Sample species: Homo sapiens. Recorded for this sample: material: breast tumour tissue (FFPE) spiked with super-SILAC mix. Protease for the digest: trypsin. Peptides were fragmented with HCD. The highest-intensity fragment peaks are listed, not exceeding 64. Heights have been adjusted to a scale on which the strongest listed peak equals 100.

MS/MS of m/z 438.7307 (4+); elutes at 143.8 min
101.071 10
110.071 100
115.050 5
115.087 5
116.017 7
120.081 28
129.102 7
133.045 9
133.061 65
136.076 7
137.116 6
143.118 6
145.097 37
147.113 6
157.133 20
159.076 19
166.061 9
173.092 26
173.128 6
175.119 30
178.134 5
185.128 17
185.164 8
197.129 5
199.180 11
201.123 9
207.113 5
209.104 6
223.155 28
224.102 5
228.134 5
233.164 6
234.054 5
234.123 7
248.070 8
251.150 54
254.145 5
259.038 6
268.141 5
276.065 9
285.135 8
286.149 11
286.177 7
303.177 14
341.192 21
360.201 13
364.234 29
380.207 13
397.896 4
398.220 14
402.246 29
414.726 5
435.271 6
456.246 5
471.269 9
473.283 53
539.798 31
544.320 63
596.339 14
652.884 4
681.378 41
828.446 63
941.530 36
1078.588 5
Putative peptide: DC(+57.02)TALLHLFHAAVQR
Estimated confidence: very high
Not ruled out: none
Mass error: -0.0 ppm; Explained intensity: 77%; Protein: FAD synthase (FLAD1, Q8NFF5); Residues: 408-422; Precursor neutral mass: 1750.894 Da; Residues whose order the peaks leave open: D1-C2, T3-A4
Ions assigned: Q immonium at 101.071, H immonium at 110.071, F immonium at 120.081, internal TA-CO at 145.097, internal AL-CO at 157.133, internal TA at 173.092, y1 at 175.119, internal AL at 185.128, internal HA at 209.104, internal LH-CO at 223.155, internal VQ at 228.134, a2 at 248.070, internal LH at 251.150, b2 at 276.065, internal FH at 285.135, y2-NH3 at 286.149, internal TAL at 286.177, y2 at 303.177, y6 2+ at 341.192, y9 3+ at 360.201, internal LLH at 364.234, y10 3+ at 397.896, internal HLF at 398.220, y3 at 402.246, y7 2+ at 414.726, internal ALLH at 435.271, y8 2+ at 471.269, y4 at 473.283, y9 2+ at 539.798, y5 at 544.320, y10 2+ at 596.339, y11 2+ at 652.884, y6 at 681.378, y7 at 828.446, y8 at 941.530, y9 at 1078.588